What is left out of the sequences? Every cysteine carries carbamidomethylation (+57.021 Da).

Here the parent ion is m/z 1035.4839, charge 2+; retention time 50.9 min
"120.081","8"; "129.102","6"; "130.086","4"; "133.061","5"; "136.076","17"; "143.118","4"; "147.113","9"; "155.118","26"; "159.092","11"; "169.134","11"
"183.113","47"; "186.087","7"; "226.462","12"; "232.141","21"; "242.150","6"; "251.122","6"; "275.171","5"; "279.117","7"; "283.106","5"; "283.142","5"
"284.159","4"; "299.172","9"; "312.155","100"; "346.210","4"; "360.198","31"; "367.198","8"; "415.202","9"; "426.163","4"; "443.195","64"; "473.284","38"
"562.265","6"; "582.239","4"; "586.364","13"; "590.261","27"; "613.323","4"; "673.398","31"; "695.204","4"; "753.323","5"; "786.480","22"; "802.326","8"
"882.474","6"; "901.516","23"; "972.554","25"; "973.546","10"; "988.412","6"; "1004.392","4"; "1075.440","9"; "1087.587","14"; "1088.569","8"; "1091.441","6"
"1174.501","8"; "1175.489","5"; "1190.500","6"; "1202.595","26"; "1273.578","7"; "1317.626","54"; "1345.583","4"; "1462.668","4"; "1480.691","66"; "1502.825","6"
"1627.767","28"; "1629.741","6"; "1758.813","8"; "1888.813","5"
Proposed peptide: ALE[Dehydrated]M[Oxidation]FYDDDADLSIIQGR
Certainty: highly likely
PTMs: dehydration on E3 and oxidation on M4; Monoisotopic mass: 2068.9412 Da; Precursor mass error: +5.8 ppm; Intensity explained: 58%; Bonds covered: 13 of 17; Residues whose order the peaks leave open: A1-M4, G17-R18
Fragment assignments:
1480.691: y13
443.195: b4
1317.626: y12
473.284: y4
360.198: y3
673.398: y6
1627.767: y14
590.261: b5
1202.595: y11
972.554: y9
901.516: y8
786.480: y7
232.141: y2
136.076: imm. Y
1087.587: y10
586.364: y5
299.172: IQG internal
415.202: a4
120.081: imm. F
186.087: QG internal
242.150: IQ internal
562.265: a5
753.323: b6
1462.668: y13-H2O
426.163: FYD internal

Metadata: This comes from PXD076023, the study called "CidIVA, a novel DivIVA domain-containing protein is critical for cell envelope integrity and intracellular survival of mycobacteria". Experimental condition: organism: Mycobacterium smegmatis; material: cell lysate immunoprecipitate; treatment: anti-FLAG pull-down; time: 12 h growth. For digestion, trypsin was used. The peptide ions were fragmented by HCD; the mass spectrometer was orbitrap.